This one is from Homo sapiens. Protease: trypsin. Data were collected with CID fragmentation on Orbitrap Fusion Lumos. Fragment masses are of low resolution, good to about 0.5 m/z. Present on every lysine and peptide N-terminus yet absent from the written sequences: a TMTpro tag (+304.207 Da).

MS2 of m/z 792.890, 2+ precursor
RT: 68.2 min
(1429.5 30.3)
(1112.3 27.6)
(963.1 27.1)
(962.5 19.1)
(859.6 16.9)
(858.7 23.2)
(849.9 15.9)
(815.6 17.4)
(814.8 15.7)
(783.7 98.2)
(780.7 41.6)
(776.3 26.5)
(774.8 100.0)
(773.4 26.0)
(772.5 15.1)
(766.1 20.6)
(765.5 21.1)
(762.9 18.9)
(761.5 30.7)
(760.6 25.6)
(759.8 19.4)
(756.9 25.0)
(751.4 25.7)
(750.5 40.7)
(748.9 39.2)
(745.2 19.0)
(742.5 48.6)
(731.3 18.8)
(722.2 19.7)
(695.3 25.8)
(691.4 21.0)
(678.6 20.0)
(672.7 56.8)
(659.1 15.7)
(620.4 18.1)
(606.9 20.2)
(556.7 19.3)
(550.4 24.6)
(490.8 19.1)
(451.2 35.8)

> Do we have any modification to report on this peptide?
None.

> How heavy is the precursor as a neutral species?
Neutral mass: 1583.765 Da; formula: (m/z − 1.00728) × 2.

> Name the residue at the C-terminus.
H, that is, histidine.

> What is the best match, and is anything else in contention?
1. SVEESYITSEH - strong, 95%

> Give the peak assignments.
748.9 = y6 | 490.8 = b2 | 1112.3 = b7 | 1429.5 = b10 | 783.7 = p-H2O++

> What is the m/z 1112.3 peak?
The identity of the m/z 1112.3 peak is b7: the first 7 residues (SVEESYI), charge 1+.

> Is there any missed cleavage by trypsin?
The peptide contains none.

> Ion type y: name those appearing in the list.
y6.